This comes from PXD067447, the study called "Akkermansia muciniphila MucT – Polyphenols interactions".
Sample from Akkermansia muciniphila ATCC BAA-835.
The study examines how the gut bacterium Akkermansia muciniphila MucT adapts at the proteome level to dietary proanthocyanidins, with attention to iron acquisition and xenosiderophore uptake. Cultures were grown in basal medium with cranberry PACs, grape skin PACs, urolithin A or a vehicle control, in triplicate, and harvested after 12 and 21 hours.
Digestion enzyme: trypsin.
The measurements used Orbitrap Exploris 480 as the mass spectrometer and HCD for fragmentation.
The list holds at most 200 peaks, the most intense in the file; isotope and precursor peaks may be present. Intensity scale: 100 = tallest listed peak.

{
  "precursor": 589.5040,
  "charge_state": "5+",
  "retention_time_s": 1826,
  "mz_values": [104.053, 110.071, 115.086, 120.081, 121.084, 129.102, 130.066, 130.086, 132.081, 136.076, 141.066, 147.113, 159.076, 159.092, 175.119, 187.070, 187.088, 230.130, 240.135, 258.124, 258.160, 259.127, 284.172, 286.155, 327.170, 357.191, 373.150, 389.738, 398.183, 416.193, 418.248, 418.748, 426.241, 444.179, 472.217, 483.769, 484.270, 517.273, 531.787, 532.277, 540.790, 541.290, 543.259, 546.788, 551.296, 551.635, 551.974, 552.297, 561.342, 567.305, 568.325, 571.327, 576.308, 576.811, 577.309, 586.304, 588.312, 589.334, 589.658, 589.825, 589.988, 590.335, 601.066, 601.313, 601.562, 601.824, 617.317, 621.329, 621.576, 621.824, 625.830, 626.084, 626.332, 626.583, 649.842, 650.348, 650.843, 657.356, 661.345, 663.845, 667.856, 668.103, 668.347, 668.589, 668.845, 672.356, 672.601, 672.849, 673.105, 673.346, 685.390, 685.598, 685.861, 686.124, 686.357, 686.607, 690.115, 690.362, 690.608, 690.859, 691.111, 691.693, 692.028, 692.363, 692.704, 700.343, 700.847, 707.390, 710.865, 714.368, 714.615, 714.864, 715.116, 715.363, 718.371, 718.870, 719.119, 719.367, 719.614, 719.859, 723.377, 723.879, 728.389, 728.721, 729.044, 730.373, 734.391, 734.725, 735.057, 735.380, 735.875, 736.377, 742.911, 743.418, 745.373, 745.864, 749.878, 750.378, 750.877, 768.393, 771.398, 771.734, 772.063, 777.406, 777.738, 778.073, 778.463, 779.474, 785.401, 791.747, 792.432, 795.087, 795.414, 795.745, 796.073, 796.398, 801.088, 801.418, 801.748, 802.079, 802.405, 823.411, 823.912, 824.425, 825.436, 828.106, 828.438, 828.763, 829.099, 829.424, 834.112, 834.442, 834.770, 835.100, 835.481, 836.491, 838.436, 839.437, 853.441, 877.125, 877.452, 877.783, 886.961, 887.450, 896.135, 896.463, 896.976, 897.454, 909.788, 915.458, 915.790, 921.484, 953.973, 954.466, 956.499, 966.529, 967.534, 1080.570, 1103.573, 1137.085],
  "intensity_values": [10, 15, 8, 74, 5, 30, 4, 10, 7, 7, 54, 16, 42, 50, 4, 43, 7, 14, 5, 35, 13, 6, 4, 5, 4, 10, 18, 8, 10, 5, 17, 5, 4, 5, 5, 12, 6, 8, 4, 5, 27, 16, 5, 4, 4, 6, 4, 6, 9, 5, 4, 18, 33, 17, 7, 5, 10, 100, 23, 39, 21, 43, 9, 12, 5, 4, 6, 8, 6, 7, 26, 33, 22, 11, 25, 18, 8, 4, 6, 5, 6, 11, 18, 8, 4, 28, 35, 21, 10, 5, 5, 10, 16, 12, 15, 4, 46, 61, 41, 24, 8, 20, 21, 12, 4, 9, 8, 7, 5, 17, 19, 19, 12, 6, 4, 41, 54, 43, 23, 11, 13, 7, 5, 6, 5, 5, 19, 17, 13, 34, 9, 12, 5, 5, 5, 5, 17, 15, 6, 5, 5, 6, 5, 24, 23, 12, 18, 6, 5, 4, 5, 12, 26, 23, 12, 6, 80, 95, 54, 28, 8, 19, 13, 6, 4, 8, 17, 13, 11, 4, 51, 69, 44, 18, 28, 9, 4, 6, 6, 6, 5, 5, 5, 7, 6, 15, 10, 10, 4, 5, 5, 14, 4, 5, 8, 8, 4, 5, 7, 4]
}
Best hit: ADAWVAEKGSRPMVFFANMGPLRQHK
Match confidence: confident, 99%
Elemental formula: C132H203N39O34S2
Bond coverage: 20 of 25
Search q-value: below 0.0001
Organism: Akkermansia muciniphila
Measured neutral mass: 2942.484 Da
Annotation: 104.053: imm. M; 110.071: imm. H; 120.081: imm. F; 121.084: imm. F isotope; 129.102: y1-H2O; 130.086: y1-NH3; 147.113: y1; 159.076: a2; 159.092: imm. W; 187.070: b2; 230.130: int AW-CO; 258.124: int AW; 258.160: int WV-CO; 259.127: int AW isotope; 284.172: y2; 286.155: int WV; 357.191: int AWV; 373.150: int DAW; 389.738: y6++; 418.248: y7++; 418.748: y7++ isotope; 472.217: int DAWV; 483.769: y8++; 484.270: int RPMV; 532.277: y9-NH3++; 540.790: y9++; 541.290: y9++ isotope; 543.259: b5; 568.325: y4; 576.308: y10++; 576.811: y10++ isotope; 577.309: y10++ 2nd isotope; 649.842: y11++; 650.348: y11++ isotope; 691.693: y18+++; 692.028: y18+++ isotope; 692.363: y18+++ 2nd isotope; 700.343: b13++; 700.847: b13++ isotope; 714.864: y12-NH3++; 715.363: y12-NH3++ isotope; 723.377: y12++; 723.879: y12++ isotope; 734.391: y19+++; 734.725: y19+++ isotope; 735.057: y19+++ 2nd isotope; 749.878: b14++; 750.378: b14++ isotope; 750.877: b14++ 2nd isotope; 777.406: y20+++; 777.738: y20+++ isotope; 778.073: y20+++ 2nd isotope; 778.463: y6; 801.088: y21+++; 801.418: y21+++ isotope; 801.748: y21+++ 2nd isotope; 802.079: y21+++ 3rd isotope; 823.411: b15++; 823.912: b15++ isotope; 834.112: y22+++; 834.442: y22+++ isotope; 834.770: y22+++ 2nd isotope; 835.100: y22+++ 3rd isotope; 838.436: y14++; 886.961: y15++; 887.450: b24+++; 896.135: y23+++; 896.463: y23+++ isotope; 956.499: y16-NH3++; 966.529: y8; 967.534: y8 isotope; 1080.570: y9